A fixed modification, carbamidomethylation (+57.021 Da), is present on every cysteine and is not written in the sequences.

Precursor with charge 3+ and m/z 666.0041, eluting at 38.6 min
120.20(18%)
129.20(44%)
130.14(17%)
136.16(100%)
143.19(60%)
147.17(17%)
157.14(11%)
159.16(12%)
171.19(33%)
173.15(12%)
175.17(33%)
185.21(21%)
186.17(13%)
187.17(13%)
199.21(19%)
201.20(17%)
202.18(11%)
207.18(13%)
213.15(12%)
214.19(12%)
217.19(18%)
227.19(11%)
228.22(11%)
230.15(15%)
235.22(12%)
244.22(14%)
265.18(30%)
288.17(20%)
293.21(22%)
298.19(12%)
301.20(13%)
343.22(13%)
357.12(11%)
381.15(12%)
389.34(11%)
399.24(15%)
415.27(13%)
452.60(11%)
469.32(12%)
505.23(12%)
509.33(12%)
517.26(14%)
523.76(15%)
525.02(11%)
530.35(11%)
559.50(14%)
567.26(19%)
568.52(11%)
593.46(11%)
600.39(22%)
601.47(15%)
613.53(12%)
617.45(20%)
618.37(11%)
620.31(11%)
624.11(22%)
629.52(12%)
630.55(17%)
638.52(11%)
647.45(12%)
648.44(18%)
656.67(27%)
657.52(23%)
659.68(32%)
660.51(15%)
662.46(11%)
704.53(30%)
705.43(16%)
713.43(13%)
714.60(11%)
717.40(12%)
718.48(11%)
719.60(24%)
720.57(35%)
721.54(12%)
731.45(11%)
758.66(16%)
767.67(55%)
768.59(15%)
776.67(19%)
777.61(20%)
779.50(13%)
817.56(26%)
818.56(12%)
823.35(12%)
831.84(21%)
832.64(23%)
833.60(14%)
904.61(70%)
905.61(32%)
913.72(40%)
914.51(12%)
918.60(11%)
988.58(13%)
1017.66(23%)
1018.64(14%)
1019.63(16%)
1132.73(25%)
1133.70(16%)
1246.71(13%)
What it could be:
  AVYESEANDLSLSSNKLR 99%
Modifications: none | Chemical formula: C84H138N24O32 | Monoisotopic mass: 1994.9909 Da | Precursor error: -0.2 ppm | Bond coverage: 13 of 17 | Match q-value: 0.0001 | Precursor neutral mass: 1994.990 Da | Order taken from the database: A1-V2, Y3-E4, S5-E6, N15-K16
What each peak is: 136.16 immonium Y; 143.19 a2; 157.14 y1-H2O; 171.19 b2; 175.17 y1; 288.17 y2; 509.33 y9++; 530.35 y4; 600.39 y5-NH3; 617.45 y5; 624.11 y11++; 659.68 y12++; 704.53 y6; 705.43 y6 isotope; 767.67 y14++; 817.56 y7; 818.56 y7 isotope; 904.61 y8; 905.61 y8 isotope; 913.72 y16++; 1017.66 y9; 1018.64 y9 isotope; 1132.73 y10; 1133.70 y10 isotope; 1246.71 y11

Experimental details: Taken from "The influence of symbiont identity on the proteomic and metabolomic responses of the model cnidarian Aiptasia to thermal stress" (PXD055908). Biological source: Exaiptasia diaphana. Conditions of this sample: material: host tissue fraction (symbionts removed). enzyme=trypsin. MS2 spectra: HCD, acquired on Orbitrap Fusion Lumos. Fragment tolerance: 0.5 m/z.